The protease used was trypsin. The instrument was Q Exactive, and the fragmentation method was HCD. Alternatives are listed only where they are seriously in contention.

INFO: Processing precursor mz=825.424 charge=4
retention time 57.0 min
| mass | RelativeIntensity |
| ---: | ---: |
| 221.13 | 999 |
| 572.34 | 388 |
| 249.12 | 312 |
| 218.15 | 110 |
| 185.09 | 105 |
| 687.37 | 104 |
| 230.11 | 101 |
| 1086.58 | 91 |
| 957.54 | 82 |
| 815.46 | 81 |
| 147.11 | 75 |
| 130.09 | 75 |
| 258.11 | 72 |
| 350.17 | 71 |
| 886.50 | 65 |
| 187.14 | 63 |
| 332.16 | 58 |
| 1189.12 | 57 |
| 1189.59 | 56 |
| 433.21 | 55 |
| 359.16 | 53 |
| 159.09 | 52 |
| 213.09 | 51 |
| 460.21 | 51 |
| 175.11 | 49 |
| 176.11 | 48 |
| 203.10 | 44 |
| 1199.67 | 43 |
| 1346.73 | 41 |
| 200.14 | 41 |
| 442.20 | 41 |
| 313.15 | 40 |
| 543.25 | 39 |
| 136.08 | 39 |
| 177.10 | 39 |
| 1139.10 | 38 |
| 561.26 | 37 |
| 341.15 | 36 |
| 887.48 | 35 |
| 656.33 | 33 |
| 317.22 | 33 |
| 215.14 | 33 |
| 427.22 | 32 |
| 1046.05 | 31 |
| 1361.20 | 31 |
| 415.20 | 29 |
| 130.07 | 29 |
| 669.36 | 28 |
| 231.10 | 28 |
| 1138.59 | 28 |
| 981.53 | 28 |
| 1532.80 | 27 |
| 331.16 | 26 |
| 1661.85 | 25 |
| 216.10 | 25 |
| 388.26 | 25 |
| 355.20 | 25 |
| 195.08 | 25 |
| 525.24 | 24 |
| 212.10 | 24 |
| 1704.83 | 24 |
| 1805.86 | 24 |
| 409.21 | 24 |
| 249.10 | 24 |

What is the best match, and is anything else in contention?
{"TFTTQETITNAETAKEWFLEAAKDPSAVAK": "99%"}

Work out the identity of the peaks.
{"a2+": 221.13, "y6+": 572.34, "b2+": 249.12, "y2+": 218.15, "PS internal": 185.09, "y7+": 687.37, "TQ internal": 230.11, "y11+": 1086.58, "y10+": 957.54, "y8+": 815.46, "y1+": 147.11, "y1-NH3+": 130.09, "QE internal": 258.11, "b3+": 350.17, "y9+": 886.50, "TI-CO internal": 187.14, "b3-H2O+": 332.16, "y22++": 1189.12, "b4-H2O+": 433.21, "TQE internal": 359.16, "imm. W": 159.09, "DP internal": 213.09, "TTQE internal": 460.21, "TT-CO internal": 175.11, "TT internal": 203.10, "y12+": 1199.67, "y13+": 1346.73, "y2-H2O+": 200.14, "TTQ-H2O internal": 313.15, "b5-H2O+": 561.26, "TQE-H2O internal": 341.15, "y3+": 317.22, "TI internal": 215.14, "y19++": 1046.05, "y7-H2O+": 669.36, "ET internal": 231.10, "y21++": 1138.59, "y18++": 981.53, "y14+": 1532.80, "TTQ internal": 331.16, "y15+": 1661.85, "TN internal": 216.10, "y4+": 388.26, "PSAV internal": 355.20, "TQ-H2O internal": 212.10}

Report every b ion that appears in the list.
b2 and b3.

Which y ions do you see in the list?
y1, y2, y3, y4, y6, y7, y8, y9, y10, y11, y12, y13, y14, y15, y18, y19, y21 and y22.

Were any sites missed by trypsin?
The count is 2, after K15 and K23.